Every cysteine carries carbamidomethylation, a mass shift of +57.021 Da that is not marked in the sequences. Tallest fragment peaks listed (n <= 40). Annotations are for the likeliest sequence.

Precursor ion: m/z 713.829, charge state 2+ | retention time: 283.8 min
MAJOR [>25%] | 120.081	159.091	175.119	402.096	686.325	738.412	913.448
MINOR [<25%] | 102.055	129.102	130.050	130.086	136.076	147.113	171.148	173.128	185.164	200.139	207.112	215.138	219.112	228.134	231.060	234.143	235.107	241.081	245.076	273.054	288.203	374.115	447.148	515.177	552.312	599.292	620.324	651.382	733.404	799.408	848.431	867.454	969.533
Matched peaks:
- y1, 175.119
- y2, 288.203
- y4, 552.312
- y5, 651.382
- y6, 738.412
- y7, 867.454
- b1, 130.050
- b3, 374.115
- b2-H2O, 241.081
- a1, 102.055
- Imm-Y, 136.076
- Imm-W, 159.091
Leading candidate: (+42.01)-SEDWESVTYLR [0.99]
PTMs: acetylation on the N-terminus; Elemental formula: C63H91N15O23; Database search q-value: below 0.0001; Source protein: HTH cro/C1-type domain-containing protein (TRIADDRAFT_63634, B3RNH9); Location: 2-12; Measured neutral mass: 1425.643 Da; Residues the ladder does not order: E2-D3, T8-Y9

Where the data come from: The sample originates from Trichoplax sp. H2. Conditions of this sample: material: whole animals. Digested with trypsin. For these measurements the instrument was Q Exactive and fragmentation was done by HCD.